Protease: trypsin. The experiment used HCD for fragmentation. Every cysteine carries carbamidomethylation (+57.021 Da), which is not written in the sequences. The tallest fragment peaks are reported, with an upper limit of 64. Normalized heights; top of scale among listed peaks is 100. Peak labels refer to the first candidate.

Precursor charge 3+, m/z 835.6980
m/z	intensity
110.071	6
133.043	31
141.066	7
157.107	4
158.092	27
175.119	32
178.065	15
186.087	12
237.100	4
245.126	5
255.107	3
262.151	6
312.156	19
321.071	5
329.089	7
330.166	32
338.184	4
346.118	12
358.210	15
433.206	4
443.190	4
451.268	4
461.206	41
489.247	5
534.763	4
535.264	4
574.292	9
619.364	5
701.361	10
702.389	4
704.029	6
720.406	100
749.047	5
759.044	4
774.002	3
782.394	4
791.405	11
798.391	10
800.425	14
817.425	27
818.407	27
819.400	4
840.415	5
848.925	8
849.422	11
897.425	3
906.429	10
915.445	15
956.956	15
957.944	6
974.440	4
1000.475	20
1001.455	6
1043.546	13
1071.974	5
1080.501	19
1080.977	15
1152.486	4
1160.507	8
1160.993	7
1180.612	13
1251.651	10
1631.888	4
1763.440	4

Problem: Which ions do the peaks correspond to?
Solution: imm(H) 110.071, imm(C(cam)) 133.043, y1-18 157.107, a2 158.092, y1 175.119, b2 186.087, b3-17 329.089, y2 338.184, b3 346.118, y3 451.268, y5 701.361, y19^3 774.002, y13^2 798.391, y6 800.425, y14-17^2 840.415, y14^2 848.925, y14^2 13C 849.422, y15-18^2 897.425, y15^2 906.429, y7 915.445, y16^2 956.956, y17^2 1000.475, y8 1043.546, y18-17^2 1071.974, y18^2 1080.501, y19^2 1160.507, y9 1180.612, y10 1251.651

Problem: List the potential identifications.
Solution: NACCSTN[Deamidated]TSQEAHKDVSYLYR
Confidence: 0.95
Also possible: none found